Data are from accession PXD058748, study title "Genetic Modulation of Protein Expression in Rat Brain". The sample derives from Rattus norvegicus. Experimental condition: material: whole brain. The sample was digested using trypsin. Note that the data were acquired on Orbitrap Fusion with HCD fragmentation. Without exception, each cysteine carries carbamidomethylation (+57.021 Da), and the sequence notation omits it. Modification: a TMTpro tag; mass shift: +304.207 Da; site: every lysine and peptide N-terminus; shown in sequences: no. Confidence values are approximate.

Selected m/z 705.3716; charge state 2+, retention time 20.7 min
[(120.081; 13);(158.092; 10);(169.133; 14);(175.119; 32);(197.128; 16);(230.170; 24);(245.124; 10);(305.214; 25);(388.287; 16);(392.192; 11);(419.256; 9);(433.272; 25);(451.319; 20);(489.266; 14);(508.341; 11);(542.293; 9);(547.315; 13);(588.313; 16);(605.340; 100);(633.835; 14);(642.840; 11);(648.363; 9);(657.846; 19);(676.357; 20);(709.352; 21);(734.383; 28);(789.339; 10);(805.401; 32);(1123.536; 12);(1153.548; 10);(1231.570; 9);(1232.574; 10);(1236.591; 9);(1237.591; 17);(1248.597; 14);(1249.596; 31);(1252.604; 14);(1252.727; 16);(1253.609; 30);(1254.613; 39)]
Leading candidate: QNEEPVFSR - very high
Mass error: +1.1 ppm
Bond coverage: 5 of 8
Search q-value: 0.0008
Peak annotations: 120.081 = Imm-F, 158.092 = y1-NH3, 169.133 = int. PV-CO, 175.119 = y1, 197.128 = int. PV, 245.124 = y2-NH3, 305.214 = tag ion, 392.192 = y3-NH3, 433.272 = b1, 547.315 = b2, 588.313 = y5-NH3, 605.340 = y5, 648.363 = a3, 676.357 = b3, 734.383 = y6, 805.401 = b4